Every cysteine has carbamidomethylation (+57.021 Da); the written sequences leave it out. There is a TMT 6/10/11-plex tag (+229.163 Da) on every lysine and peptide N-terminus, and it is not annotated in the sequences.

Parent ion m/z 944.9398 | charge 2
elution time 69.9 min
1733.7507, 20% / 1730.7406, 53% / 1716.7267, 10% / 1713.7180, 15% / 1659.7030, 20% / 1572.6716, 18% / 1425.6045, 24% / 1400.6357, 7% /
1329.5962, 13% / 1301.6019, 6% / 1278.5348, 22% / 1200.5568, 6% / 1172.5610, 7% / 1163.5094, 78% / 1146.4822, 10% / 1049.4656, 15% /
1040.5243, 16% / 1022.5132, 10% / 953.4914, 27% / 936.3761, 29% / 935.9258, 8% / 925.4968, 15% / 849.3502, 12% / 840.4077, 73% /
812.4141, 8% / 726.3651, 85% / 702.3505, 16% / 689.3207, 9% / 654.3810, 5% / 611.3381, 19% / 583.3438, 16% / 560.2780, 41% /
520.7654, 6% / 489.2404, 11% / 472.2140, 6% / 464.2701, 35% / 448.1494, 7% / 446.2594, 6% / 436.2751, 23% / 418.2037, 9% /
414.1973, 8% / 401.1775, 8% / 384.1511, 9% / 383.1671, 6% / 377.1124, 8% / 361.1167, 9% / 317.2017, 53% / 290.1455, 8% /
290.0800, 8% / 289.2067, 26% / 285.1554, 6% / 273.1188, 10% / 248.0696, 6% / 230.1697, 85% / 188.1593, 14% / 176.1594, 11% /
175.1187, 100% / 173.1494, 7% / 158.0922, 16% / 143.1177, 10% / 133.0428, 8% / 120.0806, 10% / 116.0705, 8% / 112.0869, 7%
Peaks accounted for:
m/z 175.1187: y1+
m/z 726.3651: b4+
m/z 230.1697: tag ion
m/z 1163.5094: y10+
m/z 840.4077: b5+
m/z 317.2017: b1+
m/z 560.2780: y5+
m/z 464.2701: b2+
m/z 936.3761: y8+
m/z 953.4914: b6+
m/z 289.2067: a1+
m/z 1425.6045: y12+
m/z 436.2751: a2+
m/z 1278.5348: y11+
m/z 611.3381: b3+
m/z 1572.6716: y13+
m/z 1040.5243: b7+
m/z 583.3438: a3+
m/z 158.0922: y1-NH3+
m/z 925.4968: a6+
m/z 1049.4656: y9+
m/z 1329.5962: b9+
m/z 849.3502: y7+
m/z 489.2404: y4+
m/z 273.1188: y2-NH3+
m/z 1022.5132: b7-H2O+
m/z 1146.4822: y10-NH3+
m/z 120.0806: imm F
m/z 418.2037: y3+
m/z 361.1167: internal-CEA
m/z 689.3207: y6+
m/z 377.1124: internal-SCE
m/z 401.1775: y3-NH3+
m/z 290.1455: y2+
m/z 812.4141: a5+
m/z 935.9258: p-H2O++
m/z 133.0428: imm C(cam)
m/z 290.0800: internal-CE
m/z 448.1494: internal-SCEA
m/z 112.0869: imm R-NH3
m/z 1400.6357: b10+
m/z 1172.5610: a8+
m/z 248.0696: internal-SC
m/z 1200.5568: b8+
m/z 472.2140: y4-NH3+
m/z 1301.6019: a9+
m/z 446.2594: b2-H2O+
Peptide call: SFFDNISCEAAQDR
Probability: 99%
Mods: only the fixed ones | Matched intensity: 82% | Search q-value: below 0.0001 | Taxon: Drosophila melanogaster | Neutral mass: 1887.865 Da | Order not fixed by the main ion series: none

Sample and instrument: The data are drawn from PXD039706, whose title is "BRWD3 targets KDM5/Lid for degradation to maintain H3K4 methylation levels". The sample was sourced from Drosophila melanogaster. Peptides were generated by digestion with trypsin. Note that the data were acquired on Orbitrap Fusion with HCD fragmentation.